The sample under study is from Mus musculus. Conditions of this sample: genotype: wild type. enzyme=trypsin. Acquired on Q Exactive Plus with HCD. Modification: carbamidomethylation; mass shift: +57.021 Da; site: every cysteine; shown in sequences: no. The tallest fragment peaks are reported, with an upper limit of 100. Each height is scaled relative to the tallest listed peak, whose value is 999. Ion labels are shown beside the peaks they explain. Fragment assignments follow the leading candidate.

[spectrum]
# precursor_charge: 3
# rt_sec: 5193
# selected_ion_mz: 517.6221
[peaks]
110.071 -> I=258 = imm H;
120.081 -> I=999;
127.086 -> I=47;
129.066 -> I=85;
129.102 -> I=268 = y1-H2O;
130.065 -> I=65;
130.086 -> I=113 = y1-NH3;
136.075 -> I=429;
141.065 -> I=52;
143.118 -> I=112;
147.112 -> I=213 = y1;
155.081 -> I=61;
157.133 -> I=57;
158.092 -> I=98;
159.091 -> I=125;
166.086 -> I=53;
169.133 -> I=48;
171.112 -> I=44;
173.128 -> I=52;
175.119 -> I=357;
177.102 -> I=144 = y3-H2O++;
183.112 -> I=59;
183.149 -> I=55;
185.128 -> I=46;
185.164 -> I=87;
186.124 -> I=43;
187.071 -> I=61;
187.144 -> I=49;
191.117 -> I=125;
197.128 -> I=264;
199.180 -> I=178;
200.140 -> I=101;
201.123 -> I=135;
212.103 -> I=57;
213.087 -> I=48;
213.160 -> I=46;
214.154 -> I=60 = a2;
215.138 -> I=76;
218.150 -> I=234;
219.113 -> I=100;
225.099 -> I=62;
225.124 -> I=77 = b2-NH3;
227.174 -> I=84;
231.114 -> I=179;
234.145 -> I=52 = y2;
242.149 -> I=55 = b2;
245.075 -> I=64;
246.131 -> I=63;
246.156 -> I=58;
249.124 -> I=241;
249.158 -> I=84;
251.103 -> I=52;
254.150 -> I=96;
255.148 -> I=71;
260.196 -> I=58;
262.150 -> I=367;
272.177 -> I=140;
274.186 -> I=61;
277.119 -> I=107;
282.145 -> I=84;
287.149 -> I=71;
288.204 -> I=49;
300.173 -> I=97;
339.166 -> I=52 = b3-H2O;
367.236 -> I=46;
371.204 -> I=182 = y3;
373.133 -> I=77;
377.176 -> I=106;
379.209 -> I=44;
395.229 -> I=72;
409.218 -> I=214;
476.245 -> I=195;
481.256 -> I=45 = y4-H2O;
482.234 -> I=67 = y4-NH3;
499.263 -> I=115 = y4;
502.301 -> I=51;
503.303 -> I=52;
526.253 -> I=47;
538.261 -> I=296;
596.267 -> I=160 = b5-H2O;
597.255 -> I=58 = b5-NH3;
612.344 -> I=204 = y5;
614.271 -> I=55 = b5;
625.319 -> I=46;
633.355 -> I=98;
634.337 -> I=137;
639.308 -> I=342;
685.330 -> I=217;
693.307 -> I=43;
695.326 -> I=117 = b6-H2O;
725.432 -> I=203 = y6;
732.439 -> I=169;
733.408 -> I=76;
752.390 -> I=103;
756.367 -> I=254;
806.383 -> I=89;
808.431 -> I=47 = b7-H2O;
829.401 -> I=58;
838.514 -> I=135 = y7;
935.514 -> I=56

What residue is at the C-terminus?
K (lysine).

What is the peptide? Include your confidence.
QLDEQVLLLQHSK - confident, 99%